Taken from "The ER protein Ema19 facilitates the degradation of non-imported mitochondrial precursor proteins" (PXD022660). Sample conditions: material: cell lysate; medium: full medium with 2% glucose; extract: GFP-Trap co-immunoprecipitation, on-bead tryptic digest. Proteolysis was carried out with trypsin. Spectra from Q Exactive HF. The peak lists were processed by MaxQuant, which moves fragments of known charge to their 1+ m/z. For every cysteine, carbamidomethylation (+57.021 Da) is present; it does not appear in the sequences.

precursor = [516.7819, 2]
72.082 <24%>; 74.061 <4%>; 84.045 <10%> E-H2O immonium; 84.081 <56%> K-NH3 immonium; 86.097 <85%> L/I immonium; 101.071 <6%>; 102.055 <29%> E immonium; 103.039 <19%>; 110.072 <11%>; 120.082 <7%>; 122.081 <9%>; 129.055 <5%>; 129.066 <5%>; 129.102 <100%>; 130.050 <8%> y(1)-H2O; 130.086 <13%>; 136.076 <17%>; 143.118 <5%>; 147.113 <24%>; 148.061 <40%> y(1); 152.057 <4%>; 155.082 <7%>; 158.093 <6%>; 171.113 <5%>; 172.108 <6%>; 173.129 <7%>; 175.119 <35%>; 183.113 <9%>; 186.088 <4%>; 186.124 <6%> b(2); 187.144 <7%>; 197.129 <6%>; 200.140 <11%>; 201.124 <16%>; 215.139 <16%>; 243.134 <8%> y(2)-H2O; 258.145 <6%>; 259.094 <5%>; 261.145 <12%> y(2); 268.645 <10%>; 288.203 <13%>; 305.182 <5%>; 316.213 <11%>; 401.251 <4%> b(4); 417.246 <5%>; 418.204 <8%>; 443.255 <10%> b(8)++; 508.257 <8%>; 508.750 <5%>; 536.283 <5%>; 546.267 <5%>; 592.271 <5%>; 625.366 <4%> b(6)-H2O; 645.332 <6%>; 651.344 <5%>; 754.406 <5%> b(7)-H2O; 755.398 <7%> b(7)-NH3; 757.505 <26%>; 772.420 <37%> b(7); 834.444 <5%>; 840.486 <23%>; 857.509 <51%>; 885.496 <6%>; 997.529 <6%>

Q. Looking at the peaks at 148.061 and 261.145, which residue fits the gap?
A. The distance between the peaks is 113.084, which fits the residue mass of leucine or isoleucine (L/I), 113.084.

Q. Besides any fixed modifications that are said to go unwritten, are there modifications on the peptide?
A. No reportable modification.

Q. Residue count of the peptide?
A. Its length is 9 residues.

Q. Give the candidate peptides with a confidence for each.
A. KGSKIEEIE
Probability: 0.99
Other contenders: none close

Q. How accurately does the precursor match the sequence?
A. The expected m/z is 516.7822, making the error -0.6 ppm.

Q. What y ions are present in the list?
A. y1 and y2.